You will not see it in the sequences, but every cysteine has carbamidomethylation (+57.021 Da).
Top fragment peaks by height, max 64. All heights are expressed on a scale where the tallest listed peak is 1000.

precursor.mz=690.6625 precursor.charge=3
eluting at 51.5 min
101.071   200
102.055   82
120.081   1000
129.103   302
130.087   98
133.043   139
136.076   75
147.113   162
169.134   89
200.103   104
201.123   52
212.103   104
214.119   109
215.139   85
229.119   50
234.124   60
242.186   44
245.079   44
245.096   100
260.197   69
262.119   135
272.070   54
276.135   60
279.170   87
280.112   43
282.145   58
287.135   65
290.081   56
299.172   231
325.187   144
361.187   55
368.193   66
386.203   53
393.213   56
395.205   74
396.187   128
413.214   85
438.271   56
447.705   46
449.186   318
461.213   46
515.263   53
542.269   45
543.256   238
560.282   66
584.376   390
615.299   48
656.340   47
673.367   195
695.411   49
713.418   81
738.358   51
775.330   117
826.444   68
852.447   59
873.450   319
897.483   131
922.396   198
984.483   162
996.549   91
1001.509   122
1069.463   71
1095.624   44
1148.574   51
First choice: IKDEECFFQCEPNLIK (almost certain, 99%)
Mods: only the fixed ones | Intensity explained: 52% | Backbone bonds with an ion: 10 of 15 | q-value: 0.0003 | Measured neutral mass: 2068.966 Da
Marked peaks: 101.071: imm Q, 102.055: imm E, 120.081: imm F, 129.103: y1-H2O, 130.087: y1-NH3, 133.043: imm C(cam), 147.113: y1, 242.186: b2, 260.197: y2, 325.187: PNL internal, 438.271: PNLI internal, 584.376: y5, 615.299: b5, 695.411: y6-H2O, 713.418: y6, 775.330: b6, 873.450: y7, 922.396: b7, 984.483: y8-NH3, 1001.509: y8, 1069.463: b8, 1148.574: y9

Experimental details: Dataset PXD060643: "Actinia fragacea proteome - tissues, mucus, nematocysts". The sample analysed here came from Actinia fragacea. Experimental condition: extract: SDT buffer protein extract, trypsin digest. Proteins were cut into peptides with trypsin. Precursors were fragmented using HCD; instrument: Q Exactive HF.